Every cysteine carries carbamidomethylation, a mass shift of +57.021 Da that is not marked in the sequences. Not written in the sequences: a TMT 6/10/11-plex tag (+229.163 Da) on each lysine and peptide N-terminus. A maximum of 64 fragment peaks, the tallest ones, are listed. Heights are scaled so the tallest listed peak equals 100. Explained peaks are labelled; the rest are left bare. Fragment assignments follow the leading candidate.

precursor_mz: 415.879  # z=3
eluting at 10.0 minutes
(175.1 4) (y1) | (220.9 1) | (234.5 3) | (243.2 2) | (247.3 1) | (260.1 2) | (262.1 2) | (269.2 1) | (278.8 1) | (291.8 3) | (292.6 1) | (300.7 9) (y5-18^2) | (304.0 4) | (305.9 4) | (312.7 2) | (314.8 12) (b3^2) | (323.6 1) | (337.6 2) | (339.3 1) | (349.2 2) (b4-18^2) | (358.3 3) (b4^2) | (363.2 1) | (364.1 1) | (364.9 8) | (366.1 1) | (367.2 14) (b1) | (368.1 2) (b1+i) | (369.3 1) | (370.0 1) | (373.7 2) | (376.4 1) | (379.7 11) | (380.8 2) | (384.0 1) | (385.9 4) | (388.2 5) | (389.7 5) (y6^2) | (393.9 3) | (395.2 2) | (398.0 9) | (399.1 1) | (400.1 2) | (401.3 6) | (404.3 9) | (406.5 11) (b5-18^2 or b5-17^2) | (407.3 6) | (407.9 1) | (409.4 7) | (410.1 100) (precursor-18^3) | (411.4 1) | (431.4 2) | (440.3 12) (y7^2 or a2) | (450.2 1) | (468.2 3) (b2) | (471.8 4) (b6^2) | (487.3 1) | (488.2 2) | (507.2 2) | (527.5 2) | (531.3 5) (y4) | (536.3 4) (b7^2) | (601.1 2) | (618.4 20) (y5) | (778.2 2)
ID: HTCSNLER - high
Molecular formula: C47[13C]4H85N16[15N]O17S
Intensity explained: 61%

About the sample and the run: Derived from Mus musculus. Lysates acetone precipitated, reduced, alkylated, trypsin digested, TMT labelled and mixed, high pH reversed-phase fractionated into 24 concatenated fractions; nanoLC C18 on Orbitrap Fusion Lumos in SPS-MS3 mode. The proteins were cleaved with trypsin. Fragmentation | CID. Fragment tolerance: 0.5 m/z.